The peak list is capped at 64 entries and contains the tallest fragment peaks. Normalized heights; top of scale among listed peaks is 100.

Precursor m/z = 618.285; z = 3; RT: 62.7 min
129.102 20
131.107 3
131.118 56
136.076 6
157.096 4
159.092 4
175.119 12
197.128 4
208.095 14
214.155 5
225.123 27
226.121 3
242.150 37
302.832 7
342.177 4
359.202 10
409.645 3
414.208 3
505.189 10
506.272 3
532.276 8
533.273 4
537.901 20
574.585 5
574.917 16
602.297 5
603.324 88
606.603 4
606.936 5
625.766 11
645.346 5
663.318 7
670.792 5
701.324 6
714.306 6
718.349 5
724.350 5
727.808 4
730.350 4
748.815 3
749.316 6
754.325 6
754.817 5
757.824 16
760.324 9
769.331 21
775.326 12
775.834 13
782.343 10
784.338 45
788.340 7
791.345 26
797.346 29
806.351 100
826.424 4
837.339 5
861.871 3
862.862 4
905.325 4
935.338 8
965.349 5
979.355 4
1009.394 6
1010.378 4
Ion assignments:
| m/z | ion |
|---|---|
| 175.119 | y(1) +R |
| 359.202 | y(3) +PS |
| 506.272 | y(4) +F |
| 603.324 | y(5) +P |
| 718.349 | y(6) +D |
| 670.792 | y(12)²⁺ |
| 714.306 | y(13)²⁺ +S |
| 757.824 | y(14)²⁺ +S |
| 806.351 | y(15)²⁺ +P |
| 537.901 | y(15)³⁺ |
| 242.150 | b(2) +LQ |
| 342.177 | y(3)-NH3 |
| 701.324 | y(6)-NH3 |
| 748.815 | y(14)-H2O²⁺ |
| 749.316 | y(14)-NH3²⁺ |
| 797.346 | y(15)-H2O²⁺ |
| 861.871 | y(16)-NH3²⁺ |
| 225.123 | b(2)-NH3 |
| 214.155 | a(2) |
Matches:
1. LQPSSSPETGLDPFPSR with a calcium ion in place of two protons (+37.947 Da) (unlocalised) (fairly high)
Protein: Ataxin-2-like protein (Atxn2l, Q7TQH0)
Protein's organism: Mus musculus
Measured neutral mass: 1851.833 Da

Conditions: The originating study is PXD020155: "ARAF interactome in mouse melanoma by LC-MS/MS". Source organism: Mus musculus. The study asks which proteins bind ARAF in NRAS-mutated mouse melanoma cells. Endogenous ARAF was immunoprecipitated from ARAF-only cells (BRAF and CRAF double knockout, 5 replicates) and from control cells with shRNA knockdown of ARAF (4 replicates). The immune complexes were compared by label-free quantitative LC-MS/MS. Sample details: strain: NRAS-mutated mouse melanoma cells; material: cultured melanoma cells; medium: HAM F-12 with 10% fetal bovine serum; extract: anti-ARAF immunoprecipitation, on-bead tryptic digest. The peptides result from digestion with trypsin. MS/MS on Q Exactive HF-X, fragmentation by HCD.